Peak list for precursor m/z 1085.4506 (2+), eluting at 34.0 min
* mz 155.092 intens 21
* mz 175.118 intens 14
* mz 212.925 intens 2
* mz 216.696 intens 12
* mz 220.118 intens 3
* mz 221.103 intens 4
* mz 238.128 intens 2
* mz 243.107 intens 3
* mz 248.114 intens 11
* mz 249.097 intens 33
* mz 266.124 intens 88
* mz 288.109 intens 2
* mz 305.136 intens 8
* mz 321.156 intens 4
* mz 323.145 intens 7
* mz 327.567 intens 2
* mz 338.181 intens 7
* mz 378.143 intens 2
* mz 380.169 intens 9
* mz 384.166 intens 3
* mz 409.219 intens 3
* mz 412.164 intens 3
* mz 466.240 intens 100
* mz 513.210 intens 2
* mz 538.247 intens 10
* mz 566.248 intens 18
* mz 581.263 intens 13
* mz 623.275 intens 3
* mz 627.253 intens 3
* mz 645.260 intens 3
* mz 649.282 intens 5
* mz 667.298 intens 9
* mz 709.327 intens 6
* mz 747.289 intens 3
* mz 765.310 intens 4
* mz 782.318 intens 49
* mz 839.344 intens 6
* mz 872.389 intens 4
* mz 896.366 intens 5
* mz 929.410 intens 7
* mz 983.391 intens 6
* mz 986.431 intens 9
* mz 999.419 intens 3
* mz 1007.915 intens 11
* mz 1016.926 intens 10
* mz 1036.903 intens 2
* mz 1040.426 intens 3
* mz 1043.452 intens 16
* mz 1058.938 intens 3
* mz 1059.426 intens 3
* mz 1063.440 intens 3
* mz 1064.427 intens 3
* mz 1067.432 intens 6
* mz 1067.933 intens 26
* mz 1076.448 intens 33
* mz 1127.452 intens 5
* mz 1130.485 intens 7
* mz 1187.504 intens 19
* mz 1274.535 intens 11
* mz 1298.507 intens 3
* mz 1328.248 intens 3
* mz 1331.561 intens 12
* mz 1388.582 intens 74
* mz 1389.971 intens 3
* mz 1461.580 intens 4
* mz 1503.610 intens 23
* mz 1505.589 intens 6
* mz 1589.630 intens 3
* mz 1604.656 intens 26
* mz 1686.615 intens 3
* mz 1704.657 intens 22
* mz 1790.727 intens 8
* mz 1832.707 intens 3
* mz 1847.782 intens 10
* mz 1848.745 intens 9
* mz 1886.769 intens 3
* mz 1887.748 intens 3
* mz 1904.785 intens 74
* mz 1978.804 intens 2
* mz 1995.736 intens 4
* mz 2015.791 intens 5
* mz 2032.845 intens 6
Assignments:
ion	m/z
y1	175.12
y2	338.18
y3	409.22
y4	466.24
y5	581.26
y6	709.33
y7	872.39
y8	929.41
y9	986.43
y10	1043.45
y11	1130.49
y12	1187.50
y13	1274.54
y14	1331.56
y15	1388.58
y16	1503.61
y17	1604.66
y18	1790.73
y19	1847.78
y20	1904.79
y21	2032.85
y21^2+	1016.93
b2	266.12
b3	323.15
b4	380.17
b5	566.25
b6	667.30
b7	782.32
b8	839.34
b9	896.37
b10	983.39
b11	1040.43
b12	1127.45
b15	1298.51
b16	1461.58
b17	1589.63
b18	1704.66
b20	1832.71
y2-NH3	321.16
y20-H2O	1886.77
y20-NH3	1887.75
y21-NH3	2015.79
y21-H2O^2+	1007.92
b2-H2O	248.11
b2-NH3	249.10
b3-H2O	305.14
b6-H2O	649.28
a2	238.13
precursor-H2O^2+	1076.45
internal QGG	243.11
ID: HQGGWTDGGSGSGGGYQDGAYR
Confidence in the match: very strong
Alternative assignments: -
Elemental formula: C90H124N30O34 | Theoretical neutral mass: 2168.8896 Da | Mass error: -1.4 ppm | Intensity explained: 84% | Backbone bonds with an ion: 21 of 21 | Species: Mus musculus | Residues whose order the peaks leave open: none

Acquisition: The specimen is from Mus musculus. The sample: strain: NRAS-mutated mouse melanoma cells; material: cultured melanoma cells; medium: HAM F-12 with 10% fetal bovine serum; extract: anti-ARAF immunoprecipitation, on-bead tryptic digest. Enzyme used for proteolysis: trypsin. Acquisition details: instrument Q Exactive HF-X, fragmentation HCD.